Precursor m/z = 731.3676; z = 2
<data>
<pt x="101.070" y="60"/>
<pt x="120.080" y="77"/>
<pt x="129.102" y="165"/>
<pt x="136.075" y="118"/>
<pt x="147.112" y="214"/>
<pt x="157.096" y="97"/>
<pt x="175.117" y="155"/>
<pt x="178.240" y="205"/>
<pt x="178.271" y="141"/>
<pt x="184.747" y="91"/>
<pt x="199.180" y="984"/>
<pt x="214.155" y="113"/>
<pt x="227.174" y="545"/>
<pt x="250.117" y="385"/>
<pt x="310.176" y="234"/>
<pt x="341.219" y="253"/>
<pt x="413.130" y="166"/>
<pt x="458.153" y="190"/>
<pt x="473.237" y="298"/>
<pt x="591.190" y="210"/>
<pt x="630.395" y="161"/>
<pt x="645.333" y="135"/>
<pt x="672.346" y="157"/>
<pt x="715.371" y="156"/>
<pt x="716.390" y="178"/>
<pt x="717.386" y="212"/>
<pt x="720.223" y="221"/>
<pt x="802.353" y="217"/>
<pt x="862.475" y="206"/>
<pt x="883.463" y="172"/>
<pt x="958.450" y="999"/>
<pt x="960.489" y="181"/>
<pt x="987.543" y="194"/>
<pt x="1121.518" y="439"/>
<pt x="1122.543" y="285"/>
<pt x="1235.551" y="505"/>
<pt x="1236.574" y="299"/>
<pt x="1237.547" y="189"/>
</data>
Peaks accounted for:
147.112	y(1) +K
310.176	y(2) +Y
473.237	y(3) +Y
802.353	y(6) +DDV
958.450	y(8) +GV
1121.518	y(9) +Y
1235.551	y(10) +N
227.174	b(2) +LL
341.219	b(3) +N
129.102	y(1)-H2O
199.180	a(2)
157.096	int(GV)
136.075	immonium Y
Candidates, best first:
  LLNYGVDDVYYK (prob. 99%)
Monoisotopic mass: 1460.7187 Da
Mass error: +1.3 ppm
Matched intensity: 53%
Backbone bonds with an ion: 7 of 11
Order not shown by the fragments: G5-V6, D7-V9

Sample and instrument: Experimental condition: organism: Saccharomyces cerevisiae. The protein sample was treated with trypsin for digestion. Fragmentation type: HCD.